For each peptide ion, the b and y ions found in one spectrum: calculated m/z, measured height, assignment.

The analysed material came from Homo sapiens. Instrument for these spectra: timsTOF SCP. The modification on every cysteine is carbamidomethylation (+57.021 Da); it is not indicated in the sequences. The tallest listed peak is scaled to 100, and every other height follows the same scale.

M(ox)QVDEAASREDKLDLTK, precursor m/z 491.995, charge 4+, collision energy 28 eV
248.160 / 28 = y2
276.101 / 39 = b2
361.245 / 61 = y3
375.170 / 58 = b3
476.271 / 42 = y4
589.356 / 46 = y5
602.830 / 100 = y10++
638.349 / 46 = y11++
673.867 / 77 = y12++
688.809 / 6 = b12++
717.451 / 42 = y6
738.389 / 55 = y13++
795.902 / 32 = y14++

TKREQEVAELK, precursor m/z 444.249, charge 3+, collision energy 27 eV
258.150 / 39 = b4++
260.197 / 83 = y2
322.180 / 85 = b5++
386.701 / 100 = b6++
389.239 / 50 = y3
436.235 / 69 = b7++
460.277 / 50 = y4
471.754 / 52 = b8++
515.294 / 56 = b4
551.299 / 78 = y9++
615.346 / 62 = y10++
643.352 / 33 = b5
688.388 / 38 = y6
772.395 / 57 = b6
871.463 / 8 = b7

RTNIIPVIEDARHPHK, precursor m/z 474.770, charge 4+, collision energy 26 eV
284.172 / 29 = y2
372.199 / 96 = b3
373.214 / 47 = y6++
381.224 / 38 = y3
485.283 / 73 = b4
551.791 / 54 = y9++
598.367 / 49 = b5
601.325 / 50 = y10++
649.852 / 100 = y11++
745.422 / 25 = y6
758.423 / 20 = b13++
860.449 / 14 = y7
989.491 / 30 = y8
1102.575 / 36 = y9

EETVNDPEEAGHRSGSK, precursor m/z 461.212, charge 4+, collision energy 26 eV
259.092 / 70 = b2
360.140 / 58 = b3
378.198 / 95 = y4
464.733 / 86 = y9++
529.255 / 74 = y10++
534.299 / 77 = y5
577.781 / 95 = y11++
671.358 / 73 = y6
692.316 / 89 = y13++
728.380 / 14 = y7
741.850 / 73 = y14++
785.331 / 100 = b7
928.460 / 42 = y9